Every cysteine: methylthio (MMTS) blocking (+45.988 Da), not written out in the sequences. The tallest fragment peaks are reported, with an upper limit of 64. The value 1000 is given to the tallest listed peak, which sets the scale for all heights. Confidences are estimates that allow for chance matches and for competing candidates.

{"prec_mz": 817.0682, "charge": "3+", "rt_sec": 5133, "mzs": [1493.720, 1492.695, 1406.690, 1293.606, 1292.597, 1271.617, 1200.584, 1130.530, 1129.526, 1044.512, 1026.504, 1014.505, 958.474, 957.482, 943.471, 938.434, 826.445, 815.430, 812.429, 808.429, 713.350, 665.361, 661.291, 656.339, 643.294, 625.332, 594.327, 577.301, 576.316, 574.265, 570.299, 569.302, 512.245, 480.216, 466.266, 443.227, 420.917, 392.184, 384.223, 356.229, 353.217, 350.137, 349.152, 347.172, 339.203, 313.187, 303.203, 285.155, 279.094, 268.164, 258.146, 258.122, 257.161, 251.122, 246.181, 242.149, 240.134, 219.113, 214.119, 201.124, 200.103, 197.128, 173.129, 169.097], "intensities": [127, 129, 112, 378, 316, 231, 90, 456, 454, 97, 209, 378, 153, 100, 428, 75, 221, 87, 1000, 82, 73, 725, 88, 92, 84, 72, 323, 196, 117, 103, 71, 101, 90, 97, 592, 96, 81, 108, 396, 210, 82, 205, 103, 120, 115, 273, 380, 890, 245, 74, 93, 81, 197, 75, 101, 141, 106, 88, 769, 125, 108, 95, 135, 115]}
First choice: AAAAVGQSGLMSLYDAMFAQYGVK
Estimated probability: 0.99
Formula: C109H169N27O33S2 | Mass error: +0.4 ppm | Share of listed intensity explained: 79% | Cleavages seen: 19 of 23 | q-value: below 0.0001 | Observed mass: 2448.183 Da | Stretches of unproven order: G6-Q7, V23-K24
Peak identities: 246.181 is y2 | 303.203 is y3 | 466.266 is y4 | 594.327 is y5 | 665.361 is y6 | 812.429 is y7 | 943.471 is y8 | 1014.505 is y9 | 1129.526 is y10 | 1292.597 is y11 | 214.119 is b3 | 285.155 is b4 | 384.223 is b5 | 569.302 is b7 | 656.339 is b8 | 713.350 is b9 | 826.445 is b10 | 957.482 is b11 | 1044.512 is b12 | 577.301 is y5-NH3 | 808.429 is b10-H2O | 1026.504 is b12-H2O | 257.161 is a4 | 356.229 is a5 | 173.129 is internal SL-CO | 200.103 is internal AQ | 201.124 is internal SL | 219.113 is internal FA | 240.134 is internal SGL-H2O | 242.149 is internal AAV | 258.146 is internal SGL | 313.187 is internal AAAV | 347.172 is internal FAQ | 349.152 is internal QYG | 350.137 is internal YDA | 392.184 is internal LYD | 1130.530 is y10+i | 1293.606 is y11+i

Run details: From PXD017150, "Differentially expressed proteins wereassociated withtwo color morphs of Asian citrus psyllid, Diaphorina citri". The sample comes from Diaphorina citri. Proteins were digested with trypsin. These spectra were measured on Q Exactive.